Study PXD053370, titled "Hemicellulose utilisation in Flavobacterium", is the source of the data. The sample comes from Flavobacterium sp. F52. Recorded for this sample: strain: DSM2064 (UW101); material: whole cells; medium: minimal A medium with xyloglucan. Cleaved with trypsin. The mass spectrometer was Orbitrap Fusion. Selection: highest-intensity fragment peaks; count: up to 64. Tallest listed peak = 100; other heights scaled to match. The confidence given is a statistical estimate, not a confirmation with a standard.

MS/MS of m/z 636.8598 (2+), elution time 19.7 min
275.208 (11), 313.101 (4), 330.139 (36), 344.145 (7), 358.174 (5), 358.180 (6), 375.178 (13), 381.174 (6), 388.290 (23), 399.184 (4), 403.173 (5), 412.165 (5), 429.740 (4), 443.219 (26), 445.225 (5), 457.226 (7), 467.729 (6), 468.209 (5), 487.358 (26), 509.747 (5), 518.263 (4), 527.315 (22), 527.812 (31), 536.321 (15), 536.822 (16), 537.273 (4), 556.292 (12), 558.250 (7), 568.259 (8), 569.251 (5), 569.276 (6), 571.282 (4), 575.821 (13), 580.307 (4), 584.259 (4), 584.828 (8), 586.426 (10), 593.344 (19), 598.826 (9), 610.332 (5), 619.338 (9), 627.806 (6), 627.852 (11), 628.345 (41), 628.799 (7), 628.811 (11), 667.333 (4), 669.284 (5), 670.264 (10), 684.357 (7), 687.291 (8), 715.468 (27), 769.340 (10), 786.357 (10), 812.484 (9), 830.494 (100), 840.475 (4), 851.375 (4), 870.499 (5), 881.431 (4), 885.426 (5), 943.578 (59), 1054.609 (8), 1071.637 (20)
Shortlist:
- SNQLDEVVIKK (99%)
Monoisotopic mass: 1271.7085 Da
Mass error: -2.7 ppm
Share of listed intensity explained: 72%
Backbone bonds with an ion: 9 of 10
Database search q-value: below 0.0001
From protein: TonB-dependent Receptor Plug Domain (SAMN02927916_0490, A0ABY0L751)
Precursor neutral mass: 1271.705 Da
Order not shown by the fragments: none
Identified fragments: y2 at 275.21; b3 at 330.14; internal DEV at 344.15; y3 at 388.29; b4 at 443.22; internal LDEV at 457.23; y4 at 487.36; y9-H2O 2+ at 527.32; y9-NH3 2+ at 527.81; y9 2+ at 536.32; y9 2+ isotope at 536.82; b5 at 558.25; y10-NH3 2+ at 584.83; y5 at 586.43; y10 2+ at 593.34; prec-H2O 2+ at 627.85; prec-NH3 2+ at 628.35; b6-H2O at 669.28; b6-NH3 at 670.26; b6 at 687.29; y6 at 715.47; b7 at 786.36; y7-H2O at 812.48; y7 at 830.49; b8 at 885.43; y8 at 943.58; y9-NH3 at 1054.61; y9 at 1071.64